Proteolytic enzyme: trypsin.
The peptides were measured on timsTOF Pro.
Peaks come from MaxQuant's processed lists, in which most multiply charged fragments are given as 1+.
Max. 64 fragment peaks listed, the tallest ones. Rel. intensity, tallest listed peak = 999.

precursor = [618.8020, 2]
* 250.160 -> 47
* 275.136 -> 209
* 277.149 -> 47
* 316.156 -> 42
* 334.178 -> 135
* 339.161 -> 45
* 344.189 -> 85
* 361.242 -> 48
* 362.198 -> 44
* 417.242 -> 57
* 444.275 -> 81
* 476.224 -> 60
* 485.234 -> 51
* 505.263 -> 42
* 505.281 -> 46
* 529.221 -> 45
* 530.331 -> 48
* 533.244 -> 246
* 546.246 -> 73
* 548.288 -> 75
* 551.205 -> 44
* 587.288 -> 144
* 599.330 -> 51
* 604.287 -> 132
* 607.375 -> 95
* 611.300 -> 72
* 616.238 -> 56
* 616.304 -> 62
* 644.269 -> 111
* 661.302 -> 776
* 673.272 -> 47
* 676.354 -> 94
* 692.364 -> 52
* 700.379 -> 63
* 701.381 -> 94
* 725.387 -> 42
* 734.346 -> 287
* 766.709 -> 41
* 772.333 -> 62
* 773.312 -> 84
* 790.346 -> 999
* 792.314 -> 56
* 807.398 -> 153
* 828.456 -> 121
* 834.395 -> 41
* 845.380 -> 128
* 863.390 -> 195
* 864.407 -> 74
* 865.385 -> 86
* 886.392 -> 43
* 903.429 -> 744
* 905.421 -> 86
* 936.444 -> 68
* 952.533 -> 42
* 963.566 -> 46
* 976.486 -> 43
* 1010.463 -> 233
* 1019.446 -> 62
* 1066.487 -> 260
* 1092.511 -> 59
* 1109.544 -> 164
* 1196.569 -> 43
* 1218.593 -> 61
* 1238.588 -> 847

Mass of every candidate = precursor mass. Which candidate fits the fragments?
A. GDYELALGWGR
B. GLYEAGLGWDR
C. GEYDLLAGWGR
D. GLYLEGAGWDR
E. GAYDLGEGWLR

It is D, GLYLEGAGWDR. Matching the b and y ions to the spectrum gives 0 for A, 5 for B, 0 for C, 8 for D and 0 for E.

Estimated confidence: 99%
Marked peaks:
790.346,y7
661.302,y6
903.429,y8
1066.487,y9
533.244,y4
334.178,b3
604.287,y5
644.269,y6-NH3
773.312,y7-NH3
772.333,y7-H2O
476.224,y3
886.392,y8-NH3